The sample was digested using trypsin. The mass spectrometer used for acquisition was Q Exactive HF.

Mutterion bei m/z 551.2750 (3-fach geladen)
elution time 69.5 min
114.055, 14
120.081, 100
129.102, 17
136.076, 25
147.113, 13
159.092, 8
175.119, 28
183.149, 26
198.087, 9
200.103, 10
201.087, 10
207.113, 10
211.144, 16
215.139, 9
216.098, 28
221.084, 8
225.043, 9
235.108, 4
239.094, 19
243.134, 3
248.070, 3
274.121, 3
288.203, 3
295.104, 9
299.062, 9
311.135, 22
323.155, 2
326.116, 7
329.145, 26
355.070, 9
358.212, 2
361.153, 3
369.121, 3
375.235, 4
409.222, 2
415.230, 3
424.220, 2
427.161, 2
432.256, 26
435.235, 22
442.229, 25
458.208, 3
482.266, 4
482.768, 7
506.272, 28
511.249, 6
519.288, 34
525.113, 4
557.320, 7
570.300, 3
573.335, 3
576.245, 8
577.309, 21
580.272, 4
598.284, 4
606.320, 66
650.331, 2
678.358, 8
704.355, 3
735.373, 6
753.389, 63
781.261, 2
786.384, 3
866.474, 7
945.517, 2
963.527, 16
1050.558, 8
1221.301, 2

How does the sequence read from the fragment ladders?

Since the precursor at m/z 551.2750 has charge 3+, its neutral mass is 1650.803 Da.

Stepping through the y ions from the C-terminus, beginning from water plus a proton (19.018):
y1 175.119: +156.101 = R
y2 288.203: +113.084 = L/I
y3 375.235: +87.032 = S
y4 432.256: +57.021 = G
y5 519.288: +87.032 = S
y6 606.320: +87.032 = S
y7 753.389: +147.069 = F
y8 866.474: +113.085 = L/I
y9 963.527: +97.053 = P
y10 1050.558: +87.031 = S
Remainder from the last y ion to MH+: 601.25 = a stretch that the mass alone does not identify

b series, N-terminal residue first, counted from a proton (1.007):
b1 114.055: +113.048 = A with the terminal +42.01
b2 201.087: +87.032 = S
b3 329.145: +128.058 = Q
b4 442.229: +113.084 = L/I

Joining the ladders at b 442.229 and y 1050.558: 160.03 = C(+57.02)

Answer: the peptide is (ac)-ASQLC(cam)SPIFSSGSLR, with calculated mass 1650.804 Da. These steps cannot tell L from I.

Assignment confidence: almost certain
Labelled peaks: 175.119 = y1+, 288.203 = y2+, 375.235 = y3+, 432.256 = y4+, 519.288 = y5+, 606.320 = y6+, 753.389 = y7+, 866.474 = y8+, 963.527 = y9+, 482.266 = y9++, 1050.558 = y10+, 114.055 = b1+, 201.087 = b2+, 329.145 = b3+, 442.229 = b4+, 358.212 = y3-NH3+, 415.230 = y4-NH3+, 735.373 = y7-H2O+, 945.517 = y9-H2O+, 311.135 = b3-H2O+, 424.220 = b4-H2O+, 183.149 = int PI-CO, 198.087 = int SQ-H2O, 207.113 = int FS-CO, 211.144 = int PI, 216.098 = int SQ, 235.108 = int FS, 248.070 = int C(cam)S, 274.121 = int LC(cam), 361.153 = int LC(cam)S, 458.208 = int LC(cam)SP, 120.081 = imm F